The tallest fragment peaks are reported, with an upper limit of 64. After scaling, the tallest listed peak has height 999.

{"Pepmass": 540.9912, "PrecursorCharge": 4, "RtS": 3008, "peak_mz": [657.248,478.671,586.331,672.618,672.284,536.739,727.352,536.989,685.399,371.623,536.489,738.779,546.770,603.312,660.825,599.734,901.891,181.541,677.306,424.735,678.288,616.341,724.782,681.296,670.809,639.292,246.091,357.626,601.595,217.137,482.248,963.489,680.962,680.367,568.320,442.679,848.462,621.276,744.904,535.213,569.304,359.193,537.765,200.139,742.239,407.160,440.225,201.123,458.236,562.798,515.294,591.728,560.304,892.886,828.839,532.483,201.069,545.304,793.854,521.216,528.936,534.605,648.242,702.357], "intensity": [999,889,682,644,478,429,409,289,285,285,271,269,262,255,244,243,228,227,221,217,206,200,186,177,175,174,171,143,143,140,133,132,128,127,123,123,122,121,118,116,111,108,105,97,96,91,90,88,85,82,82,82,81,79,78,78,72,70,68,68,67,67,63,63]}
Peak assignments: y3 at 359.193; y4 at 515.294; y5 at 586.331; y6 at 685.399; y7 at 848.462; y7++ at 424.735; y8 at 963.489; y8++ at 482.248; y9++ at 546.770; y10++ at 603.312; y11++ at 660.825; y13++ at 793.854; y15+++ at 601.595; y16+++ at 639.292; y17+++ at 677.306; b2 at 246.091; b6 at 742.239; b15++ at 901.891; y5-H2O at 568.320; y5-NH3 at 569.304; y9-H2O++ at 537.765; prec-H2O++++ at 536.489; prec-NH3++++ at 536.739; internal ARPD at 440.225; prec-NH3++++ M+1 at 536.989
Proposed sequence: MNLSEEVDLEDYVARPDK + a calcium ion in place of two protons (+37.947 Da) (site open) 90%
Organism: Homo sapiens

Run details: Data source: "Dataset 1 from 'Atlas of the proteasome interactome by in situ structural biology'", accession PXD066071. organism=Homo sapiens. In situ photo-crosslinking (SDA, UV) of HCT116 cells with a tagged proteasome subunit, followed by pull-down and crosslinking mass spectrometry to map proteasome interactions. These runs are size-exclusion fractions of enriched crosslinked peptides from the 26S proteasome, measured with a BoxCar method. Cells crosslinked with SDA and UV, streptavidin pull-down, TEV elution, digestion; peptides fractionated by size exclusion (Superdex 30) then SCX; Orbitrap Eclipse, BoxCar acquisition, optional FAIMS. Experimental condition: treatment: in situ SDA crosslinking with UV; fraction: SEC fraction 8. Protease: trypsin. The mass spectrometer was Orbitrap Eclipse.